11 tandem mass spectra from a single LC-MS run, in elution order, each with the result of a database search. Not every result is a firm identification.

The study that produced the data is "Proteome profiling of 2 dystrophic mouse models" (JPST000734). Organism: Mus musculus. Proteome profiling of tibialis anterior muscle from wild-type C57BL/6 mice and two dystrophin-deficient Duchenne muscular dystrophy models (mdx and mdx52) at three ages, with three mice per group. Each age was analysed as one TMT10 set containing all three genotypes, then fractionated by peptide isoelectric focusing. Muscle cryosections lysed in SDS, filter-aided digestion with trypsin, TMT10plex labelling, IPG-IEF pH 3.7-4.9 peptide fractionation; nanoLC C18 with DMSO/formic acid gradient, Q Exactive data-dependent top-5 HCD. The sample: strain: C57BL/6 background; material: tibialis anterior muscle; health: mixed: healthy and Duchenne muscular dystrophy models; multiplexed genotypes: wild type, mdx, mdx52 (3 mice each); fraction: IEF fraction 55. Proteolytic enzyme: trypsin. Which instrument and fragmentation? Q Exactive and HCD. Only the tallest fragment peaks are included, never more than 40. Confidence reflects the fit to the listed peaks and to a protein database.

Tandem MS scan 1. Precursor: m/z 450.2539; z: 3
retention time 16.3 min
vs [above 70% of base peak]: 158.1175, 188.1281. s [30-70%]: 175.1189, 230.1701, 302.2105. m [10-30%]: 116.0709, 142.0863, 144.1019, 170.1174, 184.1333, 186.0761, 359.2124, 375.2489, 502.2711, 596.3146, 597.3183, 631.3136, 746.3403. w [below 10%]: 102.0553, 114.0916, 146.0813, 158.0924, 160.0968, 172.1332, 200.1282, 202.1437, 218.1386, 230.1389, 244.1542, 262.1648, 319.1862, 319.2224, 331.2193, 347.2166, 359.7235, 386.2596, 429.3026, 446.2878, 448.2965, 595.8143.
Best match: [TMT6plex]-EE[Methyl]EDAK[TMT6plex]R, probability 0.85; else another sequence or form, probability 0.15
Modified residues: a TMT 6/10/11-plex tag on the N-terminus, methylation on E2 and a TMT 6/10/11-plex tag on K6; Theoretical neutral mass: 1347.7400 Da; Cleavages seen: 5 of 6; From protein: Troponin T, fast skeletal muscle (Tnnt3, Q9QZ47); Protein positions: 143-149
Explained peaks:
- imm E, 102.06
- y1-17, 158.09
- y1, 175.12
- tag ion, 230.17
- y3^2, 302.21
- a1, 331.22
- b1, 359.21
- y4^2, 359.72
- b2, 502.27
- b3, 631.31
- b4, 746.34

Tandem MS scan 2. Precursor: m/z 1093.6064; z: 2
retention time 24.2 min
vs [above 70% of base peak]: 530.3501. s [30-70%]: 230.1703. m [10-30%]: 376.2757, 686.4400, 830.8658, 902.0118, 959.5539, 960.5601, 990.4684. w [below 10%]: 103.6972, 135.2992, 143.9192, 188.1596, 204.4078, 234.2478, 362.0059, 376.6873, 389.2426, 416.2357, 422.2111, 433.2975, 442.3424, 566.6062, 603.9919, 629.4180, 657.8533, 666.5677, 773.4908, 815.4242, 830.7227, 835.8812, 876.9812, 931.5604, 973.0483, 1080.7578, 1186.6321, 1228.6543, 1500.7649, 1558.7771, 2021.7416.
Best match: [TMT6plex]-GEK[TMT6plex]GEP[Oxidation]GGAGADGVPGK[TMT6plex], probability 0.70; else another sequence or form, probability 0.30
Explained peaks:
- tag ion, 230.17
- y1, 376.28
- b2, 416.24
- y2, 433.30
- y3, 530.35
- y4, 629.42
- b10^2, 657.85
- y5, 686.44
- b3, 773.49
- y15-18^2, 876.98
- a5, 931.56
- b5, 959.55
- b12, 1500.76

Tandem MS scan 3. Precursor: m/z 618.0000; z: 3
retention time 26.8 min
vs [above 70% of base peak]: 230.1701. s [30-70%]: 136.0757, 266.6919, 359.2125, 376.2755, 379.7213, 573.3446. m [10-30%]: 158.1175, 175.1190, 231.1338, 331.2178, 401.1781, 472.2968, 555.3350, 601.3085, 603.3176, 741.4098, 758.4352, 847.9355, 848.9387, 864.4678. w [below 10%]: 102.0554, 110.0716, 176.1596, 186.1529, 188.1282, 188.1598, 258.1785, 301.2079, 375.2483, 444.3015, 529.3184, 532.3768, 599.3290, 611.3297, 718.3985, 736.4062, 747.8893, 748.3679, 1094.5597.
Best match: [TMT6plex]-ELTYQTEED[Dehydrated]RK[TMT6plex], probability 0.80; else [TMT6plex]-ELTYQTEE[Dehydrated]DRK[TMT6plex], probability 0.10
Explained peaks (first sequence):
- imm E, 102.06
- imm Y, 136.08
- tag ion, 230.17
- y2-17^2, 258.18
- y2^2, 266.69
- a1, 331.22
- b1, 359.21
- y1, 376.28
- y4^2, 379.72
- a2, 444.30
- b2, 472.30
- y2, 532.38
- b3-18, 555.34
- b3, 573.34
- b4-18, 718.40
- b4, 736.41
- y4-17, 741.41
- y4, 758.44
- b5, 864.47
- b7, 1094.56

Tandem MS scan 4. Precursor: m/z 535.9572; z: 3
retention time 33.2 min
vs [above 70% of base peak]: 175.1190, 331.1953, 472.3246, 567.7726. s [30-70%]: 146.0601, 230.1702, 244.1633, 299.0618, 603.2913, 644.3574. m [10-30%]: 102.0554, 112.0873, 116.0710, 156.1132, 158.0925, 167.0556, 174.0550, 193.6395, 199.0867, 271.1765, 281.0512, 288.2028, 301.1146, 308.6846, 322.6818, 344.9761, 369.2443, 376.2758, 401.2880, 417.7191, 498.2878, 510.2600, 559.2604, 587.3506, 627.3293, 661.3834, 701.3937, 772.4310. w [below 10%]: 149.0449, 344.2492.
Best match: [TMT6plex]-REEW[Trp->Kynurenin]ANDALLR, probability 0.90
Modified residues: a TMT 6/10/11-plex tag on the N-terminus and oxidation to kynurenine on W4; Theoretical neutral mass: 1604.8474 Da; Cleavages seen: 9 of 10; From protein: Ecto-ADP-ribosyltransferase 3 (Art3, Q8R2G4); Protein positions: 57-67
Explained peaks:
- imm E, 102.06
- imm R-17, 112.09
- y1-17, 158.09
- y1, 175.12
- b1^2, 193.64
- tag ion, 230.17
- y2-17, 271.18
- y2, 288.20
- internal AND, 301.11
- b3^2, 322.68
- y3, 401.29
- b4^2, 417.72
- y4, 472.32
- b2-17, 498.29
- b6^2, 510.26
- b7-17^2, 559.26
- b7^2, 567.77
- y5, 587.35
- b8^2, 603.29
- b3-17, 627.33
- b3, 644.36
- y6, 701.39
- y7, 772.43

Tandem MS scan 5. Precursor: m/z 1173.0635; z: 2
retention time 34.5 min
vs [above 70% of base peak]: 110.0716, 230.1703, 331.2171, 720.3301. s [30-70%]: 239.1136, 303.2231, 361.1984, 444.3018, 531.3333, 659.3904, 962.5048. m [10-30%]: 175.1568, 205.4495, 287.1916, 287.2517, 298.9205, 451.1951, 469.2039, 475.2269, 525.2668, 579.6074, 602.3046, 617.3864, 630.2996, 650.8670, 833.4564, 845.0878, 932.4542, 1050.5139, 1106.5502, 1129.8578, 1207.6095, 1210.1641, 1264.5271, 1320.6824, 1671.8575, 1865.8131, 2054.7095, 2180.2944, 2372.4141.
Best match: [TMT6plex]-TLSQSSESGTLPSGPP[Oxidation]GHTME, probability 0.55; else [TMT6plex]-TLSQSSESGTLPSGPPGHTM[Oxidation]E, probability 0.25; else another sequence or form, probability 0.20
Explained peaks (first sequence):
- imm H, 110.07
- tag ion, 230.17
- internal HT, 239.11
- a1, 303.22
- b1, 331.22
- b2, 444.30
- b3, 531.33
- b4, 659.39
- b6, 833.46
- b7, 962.50
- b9, 1106.55
- b10, 1207.61
- b11, 1320.68

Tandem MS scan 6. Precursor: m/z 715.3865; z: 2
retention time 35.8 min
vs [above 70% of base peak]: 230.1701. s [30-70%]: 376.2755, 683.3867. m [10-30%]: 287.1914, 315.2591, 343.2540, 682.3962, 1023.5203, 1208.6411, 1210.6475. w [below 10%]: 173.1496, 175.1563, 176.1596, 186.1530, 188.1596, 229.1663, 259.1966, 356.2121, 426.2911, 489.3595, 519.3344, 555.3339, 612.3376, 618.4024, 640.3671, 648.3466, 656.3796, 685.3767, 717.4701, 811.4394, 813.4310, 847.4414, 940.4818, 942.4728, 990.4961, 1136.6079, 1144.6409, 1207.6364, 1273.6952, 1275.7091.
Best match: [TMT6plex]-LM[Oxidation]EEYE[Methyl]K[TMT6plex], probability 0.90
Modified residues: a TMT 6/10/11-plex tag on the N-terminus, oxidation on M2, methylation on E6 and a TMT 6/10/11-plex tag on K7; Theoretical neutral mass: 1428.7576 Da; Cleavages seen: 6 of 6; From protein: Alpha-actinin-3 (Actn3, O88990); Protein positions: 288-294
Explained peaks:
- tag ion, 230.17
- a1, 315.26
- b1, 343.25
- y1, 376.28
- b2-64, 426.29
- y2, 519.33
- b3-64, 555.33
- y3, 682.40
- precursor-64^2, 683.39
- y4, 811.44
- b5-64, 847.44
- y5, 940.48
- b6-64, 990.50
- y6-64, 1023.52

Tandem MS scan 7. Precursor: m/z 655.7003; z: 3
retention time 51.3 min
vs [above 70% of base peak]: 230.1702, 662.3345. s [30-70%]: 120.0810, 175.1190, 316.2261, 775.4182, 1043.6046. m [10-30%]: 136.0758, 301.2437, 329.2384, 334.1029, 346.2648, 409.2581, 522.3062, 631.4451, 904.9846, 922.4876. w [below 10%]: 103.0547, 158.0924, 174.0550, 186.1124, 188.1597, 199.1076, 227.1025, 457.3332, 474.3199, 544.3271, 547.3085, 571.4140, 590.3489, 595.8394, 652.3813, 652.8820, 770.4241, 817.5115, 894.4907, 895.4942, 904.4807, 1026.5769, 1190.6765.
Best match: [TMT6plex]-VW[Dioxidation]DLFPEADK[TMT6plex]VR, probability 0.90
Modified residues: a TMT 6/10/11-plex tag on the N-terminus, dioxidation on W2 and a TMT 6/10/11-plex tag on K10; Theoretical neutral mass: 1964.0773 Da; Cleavages seen: 8 of 11; From protein: Eukaryotic translation initiation factor 3 subunit C (Eif3c, Q8R1B4); Protein positions: 763-774
Explained peaks:
- imm F, 120.08
- y1-17, 158.09
- y1, 175.12
- internal PE-28, 199.11
- internal PE, 227.10
- tag ion, 230.17
- a1, 301.24
- y3^2, 316.23
- b1, 329.24
- internal W[Dioxidation]D, 334.10
- y5^2, 409.26
- internal K[TMT6plex]V, 457.33
- y7^2, 522.31
- internal ADK[TMT6plex], 544.33
- b2, 547.31
- y8^2, 595.84
- y3, 631.45
- y9^2, 652.38
- y9^2 isotope, 652.88
- b3, 662.33
- internal PEADK[TMT6plex], 770.42
- b4, 775.42
- y5, 817.51
- a5, 894.49
- b5-18, 904.48
- b5, 922.49
- y7-17, 1026.58
- y7, 1043.60
- y8, 1190.68

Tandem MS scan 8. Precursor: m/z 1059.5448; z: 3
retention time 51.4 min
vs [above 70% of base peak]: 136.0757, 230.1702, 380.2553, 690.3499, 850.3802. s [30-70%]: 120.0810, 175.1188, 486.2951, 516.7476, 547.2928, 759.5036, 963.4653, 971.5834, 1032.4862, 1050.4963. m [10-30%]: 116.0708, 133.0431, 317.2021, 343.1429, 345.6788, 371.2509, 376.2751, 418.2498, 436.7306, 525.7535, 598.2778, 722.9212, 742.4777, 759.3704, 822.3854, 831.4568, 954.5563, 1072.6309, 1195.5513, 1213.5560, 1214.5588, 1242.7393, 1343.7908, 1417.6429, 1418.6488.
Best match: [TMT6plex]-STEE[Methyl]C[Carbamidomethyl]LSYFGVSETTGLTPDQVK[TMT6plex]R, probability 0.90
Modified residues: a TMT 6/10/11-plex tag on the N-terminus, methylation on E4, carbamidomethylation on C5 and a TMT 6/10/11-plex tag on K23; Theoretical neutral mass: 3175.6113 Da; Cleavages seen: 16 of 23; From protein: Sarcoplasmic/endoplasmic reticulum calcium ATPase 1 (Atp2a1, Q8R429); Protein positions: 8-31
Explained peaks:
- imm F, 120.08
- imm C(cam), 133.04
- imm Y, 136.08
- y1, 175.12
- tag ion, 230.17
- b1, 317.20
- y4^2, 380.26
- b2, 418.25
- y6^2, 486.30
- b3, 547.29
- b4, 690.35
- y11^2, 722.92
- y4-17, 742.48
- y4, 759.50
- a5, 822.39
- b5, 850.38
- y6-17, 954.56
- b6, 963.47
- y6, 971.58
- b7-18, 1032.49
- b7, 1050.50
- y7, 1072.63
- b8-18, 1195.55
- b8, 1213.56
- b8 isotope, 1214.56
- y9, 1242.74
- y10, 1343.79
- b10, 1417.64
- b10 isotope, 1418.65

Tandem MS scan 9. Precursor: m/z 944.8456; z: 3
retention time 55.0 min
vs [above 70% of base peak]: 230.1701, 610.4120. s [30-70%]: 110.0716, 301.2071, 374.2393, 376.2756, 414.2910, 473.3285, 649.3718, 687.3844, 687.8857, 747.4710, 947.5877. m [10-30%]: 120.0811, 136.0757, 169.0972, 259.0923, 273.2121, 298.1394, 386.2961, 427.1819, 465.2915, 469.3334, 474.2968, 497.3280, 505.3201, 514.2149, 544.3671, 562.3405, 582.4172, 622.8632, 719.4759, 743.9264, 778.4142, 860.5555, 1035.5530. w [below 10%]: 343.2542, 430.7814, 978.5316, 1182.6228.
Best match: [TMT6plex]-GPLLHISPAEELYFGSIESGEK[TMT6plex] via the M+1 peak, probability 0.99
Modified residues: a TMT 6/10/11-plex tag on the N-terminus and a TMT 6/10/11-plex tag on K22; Theoretical neutral mass: 2830.5159 Da; Cleavages seen: 16 of 21; From protein: Motile sperm domain-containing protein 2 (Mospd2, Q9CWP6); Protein positions: 325-346
Explained peaks:
- imm H, 110.07
- imm F, 120.08
- imm Y, 136.08
- internal PA, 169.10
- tag ion, 230.17
- internal EE, 259.09
- internal PAE, 298.14
- b5^2, 374.24
- y1, 376.28
- internal PAEE, 427.18
- b6^2, 430.78
- b7-18^2, 465.29
- a3, 469.33
- b7^2, 474.30
- b3, 497.33
- y2, 505.32
- y3, 562.34
- a4, 582.42
- b4, 610.41
- b10^2, 622.86
- y4, 649.37
- b11^2, 687.38
- b11^2 isotope, 687.89
- a5, 719.48
- b12^2, 743.93
- b5, 747.47
- y5, 778.41
- b6, 860.56
- b7, 947.59
- y7, 978.53
- y8, 1035.55
- y9, 1182.62

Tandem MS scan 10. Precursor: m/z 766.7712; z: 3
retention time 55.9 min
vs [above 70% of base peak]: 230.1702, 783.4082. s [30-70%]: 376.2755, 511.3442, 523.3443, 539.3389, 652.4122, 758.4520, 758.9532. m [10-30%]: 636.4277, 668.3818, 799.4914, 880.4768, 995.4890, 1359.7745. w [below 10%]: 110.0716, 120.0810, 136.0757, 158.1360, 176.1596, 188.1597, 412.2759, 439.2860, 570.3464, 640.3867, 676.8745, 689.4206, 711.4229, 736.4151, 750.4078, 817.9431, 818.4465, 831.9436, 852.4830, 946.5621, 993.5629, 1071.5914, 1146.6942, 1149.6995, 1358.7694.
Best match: [TMT6plex]-D[Dehydrated]IVEDPDK[TMT6plex]FYIFK[TMT6plex], probability 0.85; else another sequence or form, probability 0.15
Modified residues: a TMT 6/10/11-plex tag on the N-terminus, dehydration on D1, a TMT 6/10/11-plex tag on K8 and a TMT 6/10/11-plex tag on K13; Theoretical neutral mass: 2297.2916 Da; Cleavages seen: 9 of 12; From protein: Sarcalumenin (Srl, Q7TQ48); Protein positions: 369-381
Explained peaks:
- imm F, 120.08
- imm Y, 136.08
- tag ion, 230.17
- y1, 376.28
- a2, 412.28
- a3, 511.34
- y2, 523.34
- b3, 539.34
- internal PDK[TMT6plex], 570.35
- y3, 636.43
- a4, 640.39
- y6^2, 652.41
- b4, 668.38
- b8^2, 676.87
- b9^2, 750.41
- y8^2, 758.45
- y8^2 isotope, 758.95
- b5, 783.41
- y4, 799.49
- b10^2, 831.94
- internal PDK[TMT6plex]FY, 880.48
- y5, 946.56
- internal PDK[TMT6plex]FYI, 993.56
- b7, 995.49

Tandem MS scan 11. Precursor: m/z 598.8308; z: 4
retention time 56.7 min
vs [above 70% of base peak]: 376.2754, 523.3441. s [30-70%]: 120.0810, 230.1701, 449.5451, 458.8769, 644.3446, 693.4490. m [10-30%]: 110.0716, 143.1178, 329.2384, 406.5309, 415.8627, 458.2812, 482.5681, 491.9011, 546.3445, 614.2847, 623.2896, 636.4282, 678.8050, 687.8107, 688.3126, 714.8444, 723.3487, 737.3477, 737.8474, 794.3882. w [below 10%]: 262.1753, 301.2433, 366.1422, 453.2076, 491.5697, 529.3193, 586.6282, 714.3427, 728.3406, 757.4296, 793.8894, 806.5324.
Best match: [TMT6plex]-VEADLAGHGQEVLIGLFK[TMT6plex] with a potassium ion in place of a proton (+37.956 Da); the site is not settled, probability 0.90
From protein: Myoglobin (Mb, P04247); Protein positions: 18-35
Explained peaks:
- imm H, 110.07
- imm F, 120.08
- tag ion, 230.17
- y2^2, 262.18
- a1, 301.24
- b1, 329.24
- y1, 376.28
- b2, 458.28
- y2, 523.34
- b3, 529.32
- y3, 636.43
- b4, 644.34
- b11-18^2, 678.81
- b11^2, 687.81
- b11^2 isotope, 688.31
- y4, 693.45
- b12-18^2, 728.34
- b12^2, 737.35
- b12^2 isotope, 737.85
- b5, 757.43
- b13^2, 793.89
- b13^2 isotope, 794.39
- y5, 806.53